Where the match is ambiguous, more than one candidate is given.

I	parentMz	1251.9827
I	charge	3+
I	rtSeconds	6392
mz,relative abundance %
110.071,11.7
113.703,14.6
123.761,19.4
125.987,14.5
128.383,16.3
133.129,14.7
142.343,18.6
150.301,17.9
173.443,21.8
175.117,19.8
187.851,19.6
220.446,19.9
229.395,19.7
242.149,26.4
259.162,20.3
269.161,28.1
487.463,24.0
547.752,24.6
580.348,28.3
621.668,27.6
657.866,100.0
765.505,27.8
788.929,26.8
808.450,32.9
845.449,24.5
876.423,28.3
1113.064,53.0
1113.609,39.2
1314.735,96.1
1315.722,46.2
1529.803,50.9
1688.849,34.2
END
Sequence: LQGELLPTYTHYLPPGSPTPYNPPLAGAPMPLTHL
Confidence in the match: 0.60
Fragment ions:
m/z 110.07: H immonium
m/z 242.15: b2
m/z 269.16: y2
m/z 580.35: y5
m/z 657.87: y13++
m/z 808.45: y7
m/z 1113.06: y22++
m/z 1314.74: y13
m/z 1529.80: b13
m/z 1688.85: y16

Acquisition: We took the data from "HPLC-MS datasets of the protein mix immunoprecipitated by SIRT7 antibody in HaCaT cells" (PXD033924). Species of origin: Homo sapiens. Conditions of this sample: strain: HaCaT; material: keratinocyte cell lysate; medium: DMEM with 10% fetal bovine serum. Proteolysis: trypsin. Fragmentation by HCD; spectra measured on Orbitrap Fusion.